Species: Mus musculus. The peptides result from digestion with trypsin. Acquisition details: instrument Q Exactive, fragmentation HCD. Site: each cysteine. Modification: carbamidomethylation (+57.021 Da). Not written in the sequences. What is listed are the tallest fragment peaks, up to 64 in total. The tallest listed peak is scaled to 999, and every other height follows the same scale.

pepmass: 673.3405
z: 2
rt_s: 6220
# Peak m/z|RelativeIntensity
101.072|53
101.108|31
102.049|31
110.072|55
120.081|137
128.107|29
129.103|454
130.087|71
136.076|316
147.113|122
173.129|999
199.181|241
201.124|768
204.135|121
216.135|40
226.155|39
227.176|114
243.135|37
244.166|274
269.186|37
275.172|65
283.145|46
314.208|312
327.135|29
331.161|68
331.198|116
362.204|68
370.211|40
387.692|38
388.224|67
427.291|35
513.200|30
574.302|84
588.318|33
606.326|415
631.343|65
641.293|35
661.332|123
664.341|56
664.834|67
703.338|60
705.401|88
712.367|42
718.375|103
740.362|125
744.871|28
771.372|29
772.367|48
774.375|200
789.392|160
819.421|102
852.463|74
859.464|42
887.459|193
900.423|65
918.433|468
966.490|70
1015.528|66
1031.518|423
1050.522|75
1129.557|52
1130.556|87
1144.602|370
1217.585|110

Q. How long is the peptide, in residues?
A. It contains 12 residues.

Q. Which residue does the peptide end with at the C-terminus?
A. Lysine, i.e. K.

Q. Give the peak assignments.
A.
- y(1)-H2O, 129.103
- y(6), 606.326
- Y immonium, 136.076
- F immonium, 120.081
- b(6), 740.362
- y(1), 147.113
- y(2), 204.135
- y(11), 1217.585
- y(7), 705.401
- y(10), 1130.556
- y(8), 852.463
- y(1)-NH3, 130.087
- y(4), 362.204
- b(3), 331.161
- precursor-NH3^2, 664.834
- y(9), 1015.528
- y(3), 275.172
- precursor-H2O^2, 664.341
- a(6), 712.367
- b(2), 216.135
- b(5), 641.293
- y(6)-H2O, 588.318
- a(1), 101.108
- int. SDYF, 513.200

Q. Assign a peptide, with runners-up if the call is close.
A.
- KSDYFVPFSAGK, near certain
Likely also present: TVIIEQSWGSPK/2 at m/z 672.86, with b(2) 201.124, y(2) 244.166, b(3) 314.208, y(3) 331.198, b(4) 427.291, y(5) 574.302, y(6) 661.332, y(7) 789.392, y(8) 918.433, y(9) 1031.518, y(10) 1144.602